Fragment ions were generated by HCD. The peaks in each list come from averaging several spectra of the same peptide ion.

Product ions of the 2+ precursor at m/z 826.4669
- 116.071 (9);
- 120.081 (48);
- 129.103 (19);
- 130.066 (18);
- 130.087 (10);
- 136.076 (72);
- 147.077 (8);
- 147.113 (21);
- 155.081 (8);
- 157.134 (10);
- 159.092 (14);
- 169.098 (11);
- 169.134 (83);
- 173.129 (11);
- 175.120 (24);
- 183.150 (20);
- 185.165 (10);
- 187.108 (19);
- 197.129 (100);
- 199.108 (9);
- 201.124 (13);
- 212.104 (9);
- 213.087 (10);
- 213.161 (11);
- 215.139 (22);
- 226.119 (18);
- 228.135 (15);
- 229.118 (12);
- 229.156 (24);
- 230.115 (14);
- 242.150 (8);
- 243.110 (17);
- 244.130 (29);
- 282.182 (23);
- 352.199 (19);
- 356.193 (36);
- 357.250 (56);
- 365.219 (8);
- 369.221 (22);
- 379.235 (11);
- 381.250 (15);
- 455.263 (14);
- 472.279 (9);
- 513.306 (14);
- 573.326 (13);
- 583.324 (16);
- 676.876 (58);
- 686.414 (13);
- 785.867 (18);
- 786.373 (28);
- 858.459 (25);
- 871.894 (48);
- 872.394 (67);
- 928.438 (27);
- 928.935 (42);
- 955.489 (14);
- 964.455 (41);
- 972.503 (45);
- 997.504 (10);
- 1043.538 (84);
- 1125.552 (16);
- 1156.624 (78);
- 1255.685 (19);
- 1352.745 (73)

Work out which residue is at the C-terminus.
Lysine, symbol K.

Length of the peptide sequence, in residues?
Its length is 16 residues.

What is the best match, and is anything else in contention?
VSIPVIANGDITDPLK
Chance of being right: 99%
Lower-ranked matches: none

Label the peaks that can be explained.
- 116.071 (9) [?];
- 120.081 (48) [?];
- 129.103 (19) [y1-H2O];
- 130.066 (18) [?];
- 130.087 (10) [y1-NH3];
- 136.076 (72) [?];
- 147.077 (8) [?];
- 147.113 (21) [y1];
- 155.081 (8) [?];
- 157.134 (10) [?];
- 159.092 (14) [?];
- 169.098 (11) [b2-H2O];
- 169.134 (83) [?];
- 173.129 (11) [?];
- 175.120 (24) [?];
- 183.150 (20) [?];
- 185.165 (10) [?];
- 187.108 (19) [b2];
- 197.129 (100) [?];
- 199.108 (9) [?];
- 201.124 (13) [?];
- 212.104 (9) [?];
- 213.087 (10) [?];
- 213.161 (11) [?];
- 215.139 (22) [?];
- 226.119 (18) [?];
- 228.135 (15) [?];
- 229.118 (12) [?];
- 229.156 (24) [?];
- 230.115 (14) [?];
- 242.150 (8) [?];
- 243.110 (17) [int(ANG)];
- 244.130 (29) [?];
- 282.182 (23) [b3-H2O];
- 352.199 (19) [?];
- 356.193 (36) [int(IANG)];
- 357.250 (56) [y3];
- 365.219 (8) [?];
- 369.221 (22) [?];
- 379.235 (11) [b4-H2O];
- 381.250 (15) [int(PVIA)];
- 455.263 (14) [?];
- 472.279 (9) [y4];
- 513.306 (14) [?];
- 573.326 (13) [y5];
- 583.324 (16) [?];
- 676.876 (58) [y13^2];
- 686.414 (13) [y6];
- 785.867 (18) [?];
- 786.373 (28) [?];
- 858.459 (25) [y8];
- 871.894 (48) [?];
- 872.394 (67) [?];
- 928.438 (27) [?];
- 928.935 (42) [?];
- 955.489 (14) [?];
- 964.455 (41) [?];
- 972.503 (45) [y9];
- 997.504 (10) [?];
- 1043.538 (84) [y10];
- 1125.552 (16) [?];
- 1156.624 (78) [y11];
- 1255.685 (19) [y12];
- 1352.745 (73) [y13]

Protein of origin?
tRNA-dihydrouridine synthase B (dusB, P0ABT5), residues 193 to 208.

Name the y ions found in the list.
y1, y3, y4, y5, y6, y8, y9, y10, y11, y12 and y13.

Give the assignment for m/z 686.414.
m/z 686.414 corresponds to y6, i.e. the last 6 residues (ITDPLK), charge 1+.